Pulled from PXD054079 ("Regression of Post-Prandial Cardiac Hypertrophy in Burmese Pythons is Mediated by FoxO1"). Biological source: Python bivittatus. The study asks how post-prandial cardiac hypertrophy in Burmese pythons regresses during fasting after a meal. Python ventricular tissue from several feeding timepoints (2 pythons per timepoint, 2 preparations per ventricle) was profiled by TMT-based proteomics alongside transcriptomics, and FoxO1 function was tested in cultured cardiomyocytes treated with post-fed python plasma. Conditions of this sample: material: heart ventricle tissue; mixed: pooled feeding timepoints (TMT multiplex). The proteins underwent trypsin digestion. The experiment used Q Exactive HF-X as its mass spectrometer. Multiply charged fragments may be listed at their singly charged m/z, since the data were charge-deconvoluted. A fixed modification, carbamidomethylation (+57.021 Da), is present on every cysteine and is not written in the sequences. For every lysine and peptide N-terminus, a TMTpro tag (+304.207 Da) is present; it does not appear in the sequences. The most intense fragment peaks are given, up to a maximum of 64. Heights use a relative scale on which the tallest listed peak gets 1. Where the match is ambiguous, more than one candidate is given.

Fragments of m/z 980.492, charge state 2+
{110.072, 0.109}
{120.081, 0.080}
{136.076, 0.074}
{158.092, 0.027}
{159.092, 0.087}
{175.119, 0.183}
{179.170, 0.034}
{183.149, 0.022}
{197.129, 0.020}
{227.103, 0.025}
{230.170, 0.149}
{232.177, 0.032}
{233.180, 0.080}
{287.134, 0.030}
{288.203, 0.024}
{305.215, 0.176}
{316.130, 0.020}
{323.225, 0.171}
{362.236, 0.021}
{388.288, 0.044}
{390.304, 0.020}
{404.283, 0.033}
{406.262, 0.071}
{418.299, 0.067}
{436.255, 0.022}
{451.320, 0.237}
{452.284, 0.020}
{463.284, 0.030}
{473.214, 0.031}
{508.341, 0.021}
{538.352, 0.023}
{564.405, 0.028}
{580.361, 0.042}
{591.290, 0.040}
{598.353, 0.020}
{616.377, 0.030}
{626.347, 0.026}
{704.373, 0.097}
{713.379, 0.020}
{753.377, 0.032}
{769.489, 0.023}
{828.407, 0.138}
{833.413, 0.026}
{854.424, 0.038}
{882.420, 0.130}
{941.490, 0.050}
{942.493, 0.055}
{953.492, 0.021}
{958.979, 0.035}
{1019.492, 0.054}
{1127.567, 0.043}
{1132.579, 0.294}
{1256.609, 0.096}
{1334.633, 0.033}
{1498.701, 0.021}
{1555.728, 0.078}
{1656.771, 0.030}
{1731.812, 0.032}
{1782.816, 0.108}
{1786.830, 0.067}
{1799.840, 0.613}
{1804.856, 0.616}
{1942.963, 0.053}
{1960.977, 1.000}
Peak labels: 175.119 y1 +R; 591.290 y4 +TWE; 704.373 y5 +I; 833.413 y6 +E; 1019.492 y7 +W; 1132.579 y8 +L; 1334.633 y10 +SD; 406.262 b1 +T; 463.284 b2 +G; 626.347 b3 +Y; 713.379 b4 +S; 828.407 b5 +D; 941.490 b6 +L; 1127.567 b7 +W; 1256.609 b8 +E; 158.092 y1-NH3; 287.134 y2-NH3; 473.214 y3-NH3; 598.353 a3; 136.076 immonium Y; 159.092 immonium W; 305.215 whole tag; 942.493 b6 isotope
ID: TGYSDLWEITWER (prob. 0.99)
Chemical formula: C84[13C]7H131N19[15N]2O27; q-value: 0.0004; From protein: Golgi-specific brefeldin A-resistance guanine nucleotide exchange factor 1 (GBF1, A0A9F5IXV6); Neutral mass: 1958.969 Da; Order not fixed by the main ion series: T10-E12